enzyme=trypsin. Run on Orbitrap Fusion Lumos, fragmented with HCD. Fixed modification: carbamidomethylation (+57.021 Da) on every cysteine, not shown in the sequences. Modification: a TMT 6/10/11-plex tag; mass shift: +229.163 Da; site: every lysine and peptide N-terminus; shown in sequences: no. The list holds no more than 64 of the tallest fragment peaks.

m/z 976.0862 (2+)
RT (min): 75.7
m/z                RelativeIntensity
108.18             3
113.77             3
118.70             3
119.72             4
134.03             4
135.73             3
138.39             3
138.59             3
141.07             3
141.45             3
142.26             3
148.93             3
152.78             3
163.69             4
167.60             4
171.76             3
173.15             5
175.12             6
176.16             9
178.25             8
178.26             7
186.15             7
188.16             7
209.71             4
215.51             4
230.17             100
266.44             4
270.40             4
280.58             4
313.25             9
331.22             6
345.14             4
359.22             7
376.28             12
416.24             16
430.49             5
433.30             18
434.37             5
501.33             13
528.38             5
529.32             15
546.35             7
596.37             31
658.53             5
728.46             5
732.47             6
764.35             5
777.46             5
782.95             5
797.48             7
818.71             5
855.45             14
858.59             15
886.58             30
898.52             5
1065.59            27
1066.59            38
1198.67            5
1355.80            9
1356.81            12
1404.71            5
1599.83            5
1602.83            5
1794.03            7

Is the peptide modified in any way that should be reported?
Negative.

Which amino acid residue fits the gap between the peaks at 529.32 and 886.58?
With a residue mass of 357.26, lysine (K) with a TMT 6/10/11-plex tag matches the gap of 357.26.

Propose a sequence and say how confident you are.
EGLKPLGSDYGK
Assignment confidence: 0.99
Could also be: none close

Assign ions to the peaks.
230.17 whole tag; 331.22 a1; 359.22 b1; 376.28 y1; 416.24 b2; 433.30 y2; 501.33 a3; 528.38 internal-GLK; 529.32 b3; 596.37 y3; 855.45 y6; 858.59 a4; 886.58 b4; 1065.59 y8; 1355.80 b9; 1356.81 b9 13C